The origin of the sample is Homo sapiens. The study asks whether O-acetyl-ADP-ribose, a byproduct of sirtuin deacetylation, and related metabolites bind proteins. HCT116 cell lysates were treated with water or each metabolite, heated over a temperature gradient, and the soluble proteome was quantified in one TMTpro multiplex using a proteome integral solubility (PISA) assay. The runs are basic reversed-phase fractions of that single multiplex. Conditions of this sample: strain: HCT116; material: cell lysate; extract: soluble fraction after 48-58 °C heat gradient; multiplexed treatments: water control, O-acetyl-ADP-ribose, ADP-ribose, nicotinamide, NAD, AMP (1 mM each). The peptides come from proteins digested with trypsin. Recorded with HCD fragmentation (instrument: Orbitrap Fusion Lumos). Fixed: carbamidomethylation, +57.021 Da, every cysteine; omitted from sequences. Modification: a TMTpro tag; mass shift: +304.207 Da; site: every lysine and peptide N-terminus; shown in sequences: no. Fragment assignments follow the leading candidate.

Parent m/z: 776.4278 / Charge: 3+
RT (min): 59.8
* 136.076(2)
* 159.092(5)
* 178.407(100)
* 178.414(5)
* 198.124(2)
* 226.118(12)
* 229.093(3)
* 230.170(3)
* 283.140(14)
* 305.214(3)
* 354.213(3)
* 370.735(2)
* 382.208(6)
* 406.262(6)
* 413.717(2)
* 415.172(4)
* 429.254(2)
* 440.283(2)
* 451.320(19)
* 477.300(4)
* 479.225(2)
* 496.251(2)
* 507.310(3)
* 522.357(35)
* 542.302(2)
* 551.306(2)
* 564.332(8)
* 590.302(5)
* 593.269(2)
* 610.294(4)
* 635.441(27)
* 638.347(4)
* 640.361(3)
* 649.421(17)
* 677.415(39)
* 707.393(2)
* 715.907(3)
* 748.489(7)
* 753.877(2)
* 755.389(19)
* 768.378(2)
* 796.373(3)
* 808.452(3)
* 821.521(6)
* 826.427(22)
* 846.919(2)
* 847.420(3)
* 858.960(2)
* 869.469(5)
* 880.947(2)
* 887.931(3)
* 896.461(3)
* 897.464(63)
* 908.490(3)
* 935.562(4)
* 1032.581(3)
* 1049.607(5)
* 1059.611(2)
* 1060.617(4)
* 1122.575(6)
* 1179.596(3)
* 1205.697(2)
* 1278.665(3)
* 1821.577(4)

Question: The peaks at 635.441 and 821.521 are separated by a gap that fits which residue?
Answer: With a residue mass of 186.079, tryptophan (W) matches the gap of 186.080.

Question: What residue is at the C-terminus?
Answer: Lysine (K)

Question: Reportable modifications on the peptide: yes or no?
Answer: None to report.

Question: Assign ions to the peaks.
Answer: 451.32 y1; 522.36 y2; 635.44 y3; 821.52 y4; 935.56 y5; 1049.61 y6; 1205.70 y8; 715.91 y10(2+); 406.26 b1; 477.30 b2; 640.36 b3; 755.39 b4; 826.43 b5; 897.46 b6; 1122.58 b8; 1179.60 b9; 1278.67 b10; 1032.58 y6-17; 707.39 y10-17(2+); 869.47 a6; 198.12 internal PQ-28; 226.12 internal PQ; 229.09 internal NN; 283.14 internal PQG; 382.21 internal PQGV; 415.17 internal NNW; 496.25 internal PQGVN; 610.29 internal PQGVNN; 136.08 imm(Y); 159.09 imm(W); 305.21 intact tag

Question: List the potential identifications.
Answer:
#1 TAYDAAPQGVNNWLAK (prob. 0.99)

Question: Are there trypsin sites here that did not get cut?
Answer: It has none.

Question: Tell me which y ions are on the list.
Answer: y1, y2, y3, y4, y5, y6, y8 and y10.

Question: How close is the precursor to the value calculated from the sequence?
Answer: We calculate m/z 776.4262, so the error is +2.1 ppm.

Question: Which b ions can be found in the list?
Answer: b1, b2, b3, b4, b5, b6, b8, b9 and b10.